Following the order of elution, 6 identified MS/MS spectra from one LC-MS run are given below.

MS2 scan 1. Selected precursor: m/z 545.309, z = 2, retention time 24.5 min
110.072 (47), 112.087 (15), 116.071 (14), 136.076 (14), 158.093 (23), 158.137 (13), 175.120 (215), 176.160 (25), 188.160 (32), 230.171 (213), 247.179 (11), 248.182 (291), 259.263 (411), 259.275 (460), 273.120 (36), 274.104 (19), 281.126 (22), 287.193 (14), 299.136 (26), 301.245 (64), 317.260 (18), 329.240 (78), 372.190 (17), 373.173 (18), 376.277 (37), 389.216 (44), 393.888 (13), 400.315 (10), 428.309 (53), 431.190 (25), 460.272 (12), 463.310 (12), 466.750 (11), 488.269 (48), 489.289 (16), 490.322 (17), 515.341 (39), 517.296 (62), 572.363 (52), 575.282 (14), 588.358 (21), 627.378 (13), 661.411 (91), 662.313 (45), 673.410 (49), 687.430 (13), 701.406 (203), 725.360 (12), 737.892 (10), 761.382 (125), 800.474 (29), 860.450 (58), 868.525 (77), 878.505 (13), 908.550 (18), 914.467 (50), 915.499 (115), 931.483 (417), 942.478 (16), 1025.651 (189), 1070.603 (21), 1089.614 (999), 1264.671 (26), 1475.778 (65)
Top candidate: (+229.16)-VVSGEVDR [99%]
Protein match: Putative sugar phosphate isomerase YwlF (ywlF, P39156); Residues: 54-61; Stretches of unproven order: none
Fragment annotation: 1089.614 = prec, 175.120 = y1, 230.171 = intact tag, 701.406 = b5, 761.382 = y7, 915.499 = b7, 329.240 = b1, 301.245 = a1, 428.309 = b2, 572.363 = b4, 673.410 = a5, 662.313 = y6, 389.216 = y3, 515.341 = b3, 273.120 = y2-NH3, 800.474 = b6, 158.093 = y1-NH3, 274.104 = internal SGE, 373.173 = internal VSGE, 372.190 = y3-NH3, 112.087 = imm. R-NH3, 575.282 = y5, 400.315 = a2

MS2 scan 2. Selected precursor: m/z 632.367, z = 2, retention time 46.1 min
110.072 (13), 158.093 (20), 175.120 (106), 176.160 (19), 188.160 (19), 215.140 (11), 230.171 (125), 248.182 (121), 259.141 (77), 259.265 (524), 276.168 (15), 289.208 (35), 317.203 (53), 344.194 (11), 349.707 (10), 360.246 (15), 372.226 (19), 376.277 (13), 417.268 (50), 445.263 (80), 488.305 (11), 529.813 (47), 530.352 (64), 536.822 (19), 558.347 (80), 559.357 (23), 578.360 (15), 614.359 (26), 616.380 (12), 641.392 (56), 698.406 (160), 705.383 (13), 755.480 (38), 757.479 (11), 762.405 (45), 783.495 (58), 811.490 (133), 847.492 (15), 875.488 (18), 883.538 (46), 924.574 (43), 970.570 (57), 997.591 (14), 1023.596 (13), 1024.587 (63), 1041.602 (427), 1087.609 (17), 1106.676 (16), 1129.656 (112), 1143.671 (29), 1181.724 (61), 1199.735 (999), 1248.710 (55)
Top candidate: (+229.16)-SQLM(+15.99)GIITR [99%]
Protein match: Uncharacterized protein YkuJ (ykuJ, O34588); Residues: 2-10; Stretches of unproven order: none
Fragment annotation: 698.406 = b5-CH4SO, 811.490 = b6-CH4SO, 230.171 = intact tag, 175.120 = y1, 445.263 = b2, 558.347 = b3, 259.141 = y2-NH3, 530.352 = a3, 970.570 = b7-H2O, 317.203 = b1, 417.268 = a2, 883.538 = y8-CH4SO, 762.405 = b5, 924.574 = b7-CH4SO, 755.480 = y7-CH4SO, 289.208 = a1, 559.357 = y5, 158.093 = y1-NH3, 372.226 = y3-NH3, 875.488 = b6, 847.492 = a6, 276.168 = y2, 705.383 = b4

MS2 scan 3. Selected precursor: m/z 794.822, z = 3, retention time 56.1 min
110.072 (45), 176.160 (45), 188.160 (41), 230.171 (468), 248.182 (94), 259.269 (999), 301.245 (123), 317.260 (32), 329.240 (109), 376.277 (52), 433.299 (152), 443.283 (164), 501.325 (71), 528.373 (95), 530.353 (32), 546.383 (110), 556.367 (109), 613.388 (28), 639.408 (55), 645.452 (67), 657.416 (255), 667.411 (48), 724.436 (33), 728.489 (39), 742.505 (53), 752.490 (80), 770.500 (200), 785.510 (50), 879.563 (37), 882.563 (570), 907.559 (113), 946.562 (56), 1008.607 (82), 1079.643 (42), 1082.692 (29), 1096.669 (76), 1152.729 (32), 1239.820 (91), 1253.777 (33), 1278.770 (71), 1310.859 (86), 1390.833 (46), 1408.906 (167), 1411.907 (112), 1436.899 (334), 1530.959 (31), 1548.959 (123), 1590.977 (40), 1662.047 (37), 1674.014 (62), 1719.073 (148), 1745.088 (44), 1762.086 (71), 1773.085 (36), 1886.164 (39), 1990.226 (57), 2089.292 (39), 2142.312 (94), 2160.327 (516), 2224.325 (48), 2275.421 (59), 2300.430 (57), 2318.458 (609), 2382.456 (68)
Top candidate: (+229.16)-VNITIHTAK(+229.16)PGM(+15.99)VIGK(+229.16) [99%]
Protein match: Small ribosomal subunit protein uS3 (rpsC, P21465); Residues: 63-78; Stretches of unproven order: P10-G11
Fragment annotation: 882.563 = y7-CH4SO, 230.171 = intact tag, 1436.899 = b9, 657.416 = b4, 770.500 = b5, 1408.906 = a9, 443.283 = b2, 433.299 = y2, 301.245 = a1, 1548.959 = y11-CH4SO, 907.559 = b6, 1411.907 = y10-CH4SO, 546.383 = y3, 329.240 = b1, 556.367 = b3, 528.373 = a3, 1239.820 = y8-CH4SO, 1310.859 = y9-CH4SO, 1008.607 = b7, 752.490 = b5-H2O, 2382.456 = prec, 645.452 = y4, 1674.014 = b12-CH4SO, 1990.226 = y15-CH4SO, 946.562 = y7, 639.408 = b4-H2O, 742.505 = a5, 376.277 = y1, 785.510 = y6-CH4SO, 667.411 = internal HTAK(+229.16), 110.072 = imm. H, 1079.643 = b8, 1590.977 = b11, 728.489 = y5-CH4SO, 1886.164 = b14-CH4SO, 879.563 = a6, 1662.047 = y12-CH4SO, 1773.085 = b13-CH4SO, 530.353 = internal TAK(+229.16)

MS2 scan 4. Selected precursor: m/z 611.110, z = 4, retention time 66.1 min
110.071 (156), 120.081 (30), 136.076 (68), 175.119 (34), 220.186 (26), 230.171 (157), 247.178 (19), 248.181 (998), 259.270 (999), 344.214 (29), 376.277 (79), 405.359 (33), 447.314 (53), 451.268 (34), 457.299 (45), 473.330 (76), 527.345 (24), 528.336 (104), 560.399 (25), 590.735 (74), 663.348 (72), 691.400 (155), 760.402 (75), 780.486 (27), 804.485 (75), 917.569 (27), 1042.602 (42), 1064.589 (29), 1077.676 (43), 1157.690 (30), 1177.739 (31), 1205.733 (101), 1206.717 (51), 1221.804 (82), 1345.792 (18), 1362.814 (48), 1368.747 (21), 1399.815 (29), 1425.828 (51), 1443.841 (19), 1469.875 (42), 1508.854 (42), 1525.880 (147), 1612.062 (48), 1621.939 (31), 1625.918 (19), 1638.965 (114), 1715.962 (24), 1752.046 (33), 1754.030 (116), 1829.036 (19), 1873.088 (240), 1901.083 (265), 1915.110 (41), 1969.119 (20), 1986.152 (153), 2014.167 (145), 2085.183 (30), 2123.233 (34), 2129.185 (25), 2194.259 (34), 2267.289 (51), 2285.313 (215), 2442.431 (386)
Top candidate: (+229.16)-K(+229.16)EFITQHTAFGYLAK(+229.16) [90%]
Protein match: High-affinity zinc uptake system protein ZnuA (znuA, O34966); Residues: 206-220; Stretches of unproven order: K1-T5, H7-T8, A9-F10, G11-Y12
Fragment annotation: 230.171 = intact tag, 110.071 = imm. H, 1205.733 = b6, 376.277 = y1, 136.076 = imm. Y, 447.314 = y2, 1425.828 = b8-H2O, 1077.676 = b5, 1177.739 = a6, 120.081 = imm. F, 780.486 = y5, 560.399 = y3, 1443.841 = b8

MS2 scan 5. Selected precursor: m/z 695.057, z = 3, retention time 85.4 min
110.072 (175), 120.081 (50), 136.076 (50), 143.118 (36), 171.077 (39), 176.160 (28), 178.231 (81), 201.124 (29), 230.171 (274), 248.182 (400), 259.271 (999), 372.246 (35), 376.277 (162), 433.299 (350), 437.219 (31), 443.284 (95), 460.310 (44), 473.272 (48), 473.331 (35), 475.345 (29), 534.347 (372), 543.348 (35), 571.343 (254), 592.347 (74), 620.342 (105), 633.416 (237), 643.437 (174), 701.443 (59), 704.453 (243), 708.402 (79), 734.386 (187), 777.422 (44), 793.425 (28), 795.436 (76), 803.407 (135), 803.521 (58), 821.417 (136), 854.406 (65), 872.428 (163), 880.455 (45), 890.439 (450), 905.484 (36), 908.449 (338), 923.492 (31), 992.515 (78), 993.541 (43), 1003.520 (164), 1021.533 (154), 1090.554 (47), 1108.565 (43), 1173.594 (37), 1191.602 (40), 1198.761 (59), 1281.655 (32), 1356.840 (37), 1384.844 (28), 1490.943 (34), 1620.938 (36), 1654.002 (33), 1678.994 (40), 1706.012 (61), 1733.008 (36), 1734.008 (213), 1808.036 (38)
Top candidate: (+229.16)-GWFNSSLSTAVAVTGK(+229.16) [99%]
Protein match: Isoleucine--tRNA ligase (ileS, Q45477); Residues: 560-575; Stretches of unproven order: G1-W2, T9-A10
Fragment annotation: 890.439 = b6-H2O, 534.347 = y3, 433.299 = y2, 908.449 = b6, 230.171 = intact tag, 704.453 = y5, 633.416 = y4, 734.386 = b4, 1003.520 = b7-H2O, 376.277 = y1, 1021.533 = b7, 821.417 = b5, 803.407 = b5-H2O, 620.342 = b3, 592.347 = a3, 803.521 = y6, 120.081 = imm. F, 473.272 = b2, 1090.554 = b8-H2O, 880.455 = a6, 993.541 = a7, 1108.565 = b8, 1191.602 = b9-H2O, 201.124 = internal SL, 793.425 = a5

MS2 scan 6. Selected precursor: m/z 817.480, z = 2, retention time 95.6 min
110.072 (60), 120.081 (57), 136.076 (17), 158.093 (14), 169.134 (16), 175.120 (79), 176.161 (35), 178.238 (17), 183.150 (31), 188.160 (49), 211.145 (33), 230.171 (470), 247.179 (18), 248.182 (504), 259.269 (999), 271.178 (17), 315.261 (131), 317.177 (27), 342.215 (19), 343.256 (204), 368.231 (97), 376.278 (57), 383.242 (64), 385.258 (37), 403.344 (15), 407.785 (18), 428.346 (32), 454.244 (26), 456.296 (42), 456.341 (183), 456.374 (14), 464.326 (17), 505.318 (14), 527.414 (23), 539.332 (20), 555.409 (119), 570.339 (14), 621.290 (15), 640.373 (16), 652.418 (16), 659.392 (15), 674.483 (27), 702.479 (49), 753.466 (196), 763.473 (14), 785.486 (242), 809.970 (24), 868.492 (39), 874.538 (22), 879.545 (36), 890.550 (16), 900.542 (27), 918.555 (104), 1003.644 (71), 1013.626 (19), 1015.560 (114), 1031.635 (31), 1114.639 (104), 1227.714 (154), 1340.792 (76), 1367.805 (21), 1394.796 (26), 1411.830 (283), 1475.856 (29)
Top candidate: (+229.16)-LLVFDTIM(+15.99)APLR [99%]
Protein match: Sporulation protein YjcA (yjcA, O31623); Residues: 21-32; Stretches of unproven order: D5-T6, P10-L11
Fragment annotation: 230.171 = intact tag, 785.486 = prec-CH4SO²⁺, 343.256 = b1, 753.466 = y7-CH4SO, 456.341 = b2, 1227.714 = y11-CH4SO, 315.261 = a1, 555.409 = b3, 1015.560 = y9-CH4SO, 918.555 = b6, 368.231 = y3-NH3, 175.120 = y1, 1003.644 = a7, 120.081 = imm. F, 702.479 = b4, 456.296 = y4, 868.492 = y8-CH4SO, 385.258 = y3, 428.346 = a2, 1031.635 = b7, 674.483 = a4, 900.542 = b6-H2O, 527.414 = a3, 539.332 = y5-CH4SO, 1013.626 = b7-H2O, 271.178 = y2-NH3, 652.418 = y6-CH4SO, 158.093 = y1-NH3

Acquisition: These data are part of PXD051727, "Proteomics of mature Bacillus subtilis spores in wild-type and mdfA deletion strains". Species of origin: Bacillus subtilis PY79. Sample conditions: strain: PY79; material: mature spores; extract: high pH reversed-phase peptide fraction; fraction: 8. The protein sample was treated with trypsin for digestion. Run on Orbitrap Fusion.